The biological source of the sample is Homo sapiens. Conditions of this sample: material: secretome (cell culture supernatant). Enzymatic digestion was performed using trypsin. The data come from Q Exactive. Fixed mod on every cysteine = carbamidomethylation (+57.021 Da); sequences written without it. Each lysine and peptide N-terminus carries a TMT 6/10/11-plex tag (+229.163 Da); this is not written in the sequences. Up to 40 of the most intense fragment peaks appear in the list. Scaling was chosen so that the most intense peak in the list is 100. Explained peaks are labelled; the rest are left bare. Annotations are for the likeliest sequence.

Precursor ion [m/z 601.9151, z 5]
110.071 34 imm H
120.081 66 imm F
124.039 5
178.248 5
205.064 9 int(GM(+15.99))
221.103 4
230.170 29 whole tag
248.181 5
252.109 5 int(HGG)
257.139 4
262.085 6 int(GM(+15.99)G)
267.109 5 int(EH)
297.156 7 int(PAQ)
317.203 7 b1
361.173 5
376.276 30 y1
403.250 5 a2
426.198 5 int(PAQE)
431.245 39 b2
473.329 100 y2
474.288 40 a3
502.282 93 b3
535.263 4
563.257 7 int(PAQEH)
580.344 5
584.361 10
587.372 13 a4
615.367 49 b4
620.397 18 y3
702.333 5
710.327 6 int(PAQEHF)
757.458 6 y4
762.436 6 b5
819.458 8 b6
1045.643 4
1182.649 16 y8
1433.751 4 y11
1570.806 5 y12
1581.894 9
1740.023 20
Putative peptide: SNAIFGM(+15.99)GVLAEHGGHPAQEHFPK
Estimated confidence: 0.99
Close rivals: n/a
Molecular formula: C129[13C]8H207N35[15N]2O37S
Calculated mass: 3004.5383 Da
Species: Homo sapiens